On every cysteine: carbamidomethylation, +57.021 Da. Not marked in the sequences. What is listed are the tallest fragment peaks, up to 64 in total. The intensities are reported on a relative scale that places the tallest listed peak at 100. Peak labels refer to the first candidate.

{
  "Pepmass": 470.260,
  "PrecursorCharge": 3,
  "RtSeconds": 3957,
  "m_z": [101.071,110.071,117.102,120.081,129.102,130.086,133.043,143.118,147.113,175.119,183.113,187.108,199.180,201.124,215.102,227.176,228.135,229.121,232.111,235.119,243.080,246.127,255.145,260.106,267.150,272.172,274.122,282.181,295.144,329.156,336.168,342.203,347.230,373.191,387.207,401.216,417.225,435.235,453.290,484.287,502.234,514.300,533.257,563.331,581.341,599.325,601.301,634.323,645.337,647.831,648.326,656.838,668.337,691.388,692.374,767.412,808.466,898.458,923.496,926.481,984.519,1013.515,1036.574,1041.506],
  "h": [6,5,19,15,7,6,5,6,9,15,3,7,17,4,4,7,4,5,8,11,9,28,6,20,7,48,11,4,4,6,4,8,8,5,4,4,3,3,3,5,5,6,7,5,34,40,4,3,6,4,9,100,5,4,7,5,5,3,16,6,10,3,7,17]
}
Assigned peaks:
147.113,y1 +K
347.230,y3 +TV
484.287,y4 +H
581.341,y5 +P
808.466,y7 +VQ
923.496,y8 +D
1036.574,y9 +L
260.106,b2 +VC
373.191,b3 +L
601.301,b5 +LD
129.102,y1-H2O
130.086,y1-NH3
563.331,y5-H2O
691.388,y6-H2O
692.374,y6-NH3
232.111,a2
336.168,int. PHT
342.203,int. LLD
387.207,int. CLL
435.235,int. PHTV
502.234,int. CLLD
101.071,immonium Q
110.071,immonium H
133.043,immonium C(cam)
Proposed sequence: VCLLDVQPHTVK (almost certain, 99%)
Monoisotopic mass: 1407.7544 Da | Explained intensity: 29% | Cleavages seen: 8 of 11 | Precursor neutral mass: 1407.758 Da | Residues whose order the peaks leave open: V1-C2, V6-Q7, T10-V11

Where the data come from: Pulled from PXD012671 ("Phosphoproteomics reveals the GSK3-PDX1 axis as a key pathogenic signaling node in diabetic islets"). The study's record names Homo sapiens and Mus musculus. Conditions of this sample: material: pancreatic islets. Digestion protease: trypsin. MS2 spectra: HCD, acquired on Q Exactive.